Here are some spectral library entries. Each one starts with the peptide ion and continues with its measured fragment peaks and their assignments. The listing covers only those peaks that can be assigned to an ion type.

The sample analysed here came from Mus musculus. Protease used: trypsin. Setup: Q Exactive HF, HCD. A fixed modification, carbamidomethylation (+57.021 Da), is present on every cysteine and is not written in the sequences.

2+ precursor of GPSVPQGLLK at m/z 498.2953
127.086(41) (a2)
129.102(32) (y1-H2O)
130.086(14) (y1-NH3)
147.112(20) (y1)
155.081(39) (b2)
157.097(4) (internal-PS-CO)
167.080(7) (internal-PS-H2O)
185.092(5) (internal-PS)
198.123(5) (internal-PQ-CO)
224.102(53) (b3-H2O)
226.118(18) (internal-PQ)
242.112(39) (b3)
260.195(9) (y2)
283.139(21) (internal-PQG)
299.172(4) (internal-QGL)
313.186(17) (a4)
323.169(11) (b4-H2O)
328.209(11) (y6++)
341.180(3) (b4)
396.223(33) (internal-PQGL)
430.301(18) (y4)
509.304(10) (internal-PQGLL)
541.335(4) (y5-NH3)
558.360(4) (y5)
655.411(100) (y6)
754.482(7) (y7)
841.510(16) (y8)
Probability correct: 99%

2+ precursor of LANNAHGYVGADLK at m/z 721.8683
129.102(100) (y1-H2O)
130.086(44) (y1-NH3)
136.075(8) (imm(Y))
147.112(77) (y1)
185.128(9) (b2)
244.093(7) (internal-GAD)
260.197(42) (y2)
343.163(5) (internal-VGAD)
503.284(7) (y5)
593.315(7) (a6)
621.306(7) (b6)
822.431(19) (y8)
841.393(6) (b8)
940.458(6) (b9)
959.497(17) (y9)
1183.536(9) (b12)
Probability correct: 99%

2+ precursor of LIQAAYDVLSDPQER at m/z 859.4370
136.075(9) (imm(Y))
172.107(5) (internal-QA-CO)
175.118(10) (y1)
199.180(19) (a2)
200.102(12) (internal-QA)
226.118(2) (internal-PQ)
227.175(10) (b2)
242.149(7) (internal-IQ)
271.139(11) (internal-QAA)
279.097(3) (internal-YD)
313.186(6) (internal-IQA)
350.134(3) (internal-AYD)
355.233(15) (b3)
384.224(7) (internal-IQAA)
426.272(8) (b4)
497.307(5) (b5)
512.246(6) (y4-NH3)
529.271(100) (y4)
644.295(5) (y5)
731.333(19) (y6)
737.351(4) (y13-H2O++)
844.416(21) (y7)
943.485(23) (y8)
1057.558(3) (b10-NH3)
1058.505(20) (y9)
1221.570(26) (y10)
1292.610(19) (y11)
1363.647(15) (y12)
1474.664(3) (y13-NH3)
1491.698(3) (y13)
Probability correct: 99%